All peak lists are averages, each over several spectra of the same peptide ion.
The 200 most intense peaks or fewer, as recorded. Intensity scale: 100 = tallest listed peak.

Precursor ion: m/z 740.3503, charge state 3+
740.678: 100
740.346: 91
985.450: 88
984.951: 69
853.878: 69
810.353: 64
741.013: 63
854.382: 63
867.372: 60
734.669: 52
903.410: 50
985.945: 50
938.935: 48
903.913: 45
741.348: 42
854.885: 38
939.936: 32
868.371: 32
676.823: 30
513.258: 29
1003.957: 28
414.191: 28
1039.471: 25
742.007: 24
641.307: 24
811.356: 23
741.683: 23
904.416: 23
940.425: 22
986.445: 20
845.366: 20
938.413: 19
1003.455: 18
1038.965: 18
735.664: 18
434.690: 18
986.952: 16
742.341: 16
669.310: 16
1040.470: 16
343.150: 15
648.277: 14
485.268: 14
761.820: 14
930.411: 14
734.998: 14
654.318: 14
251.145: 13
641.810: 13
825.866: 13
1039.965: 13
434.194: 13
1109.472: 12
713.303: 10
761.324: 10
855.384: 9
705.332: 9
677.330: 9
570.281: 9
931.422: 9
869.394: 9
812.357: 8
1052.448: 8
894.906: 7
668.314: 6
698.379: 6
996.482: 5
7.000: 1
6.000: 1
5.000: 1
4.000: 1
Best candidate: AAAEAVGKPEWGNAGPGDSGSYK
Confidence: 99%
Other candidates: none in contention
Modified residues: none; Elemental formula: C96H143N27O34; Monoisotopic mass: 2218.0291 Da; Bonds covered: 14 of 22; Order taken from the database: P9-E10, G17-K23
Ions assigned:
343.15 b4
414.19 b5
434.19 y9(2+)
485.27 a6
513.26 b6
570.28 b7
641.31 b13(2+)
641.81 b13(2+)+i
648.28 y13(2+)
668.31 b14-NH3(2+)
669.31 y20(3+)
676.82 b14(2+)
677.33 b14(2+)+i
698.38 b8
705.33 b15(2+)
713.30 y7
734.67 precursor-NH3(3+)
735.00 precursor-NH3(3+)+i
740.35 precursor(3+)
740.68 precursor(3+)+i
741.01 precursor(3+)+2i
741.35 precursor(3+)+3i
761.32 y15(2+)
761.82 y15(2+)+i
810.35 y8
811.36 y8+i
812.36 y8+2i
845.37 y17-NH3(2+)
853.88 y17(2+)
854.38 y17(2+)+i
854.89 y17(2+)+2i
855.38 y17(2+)+3i
867.37 y9
868.37 y9+i
894.91 y18-NH3(2+)
903.41 y18(2+)
903.91 y18(2+)+i
904.42 y18(2+)+2i
930.41 y19-NH3(2+)
938.41 y10
938.94 y19(2+)
1003.46 y20(2+)
1003.96 y20(2+)+i
1038.97 y21(2+)
1039.47 y21(2+)+i
1039.97 y21(2+)+2i
1040.47 y21(2+)+3i
1052.45 y11
1109.47 y12

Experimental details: Organism of origin: Zea mays. Ions fragmented via CID.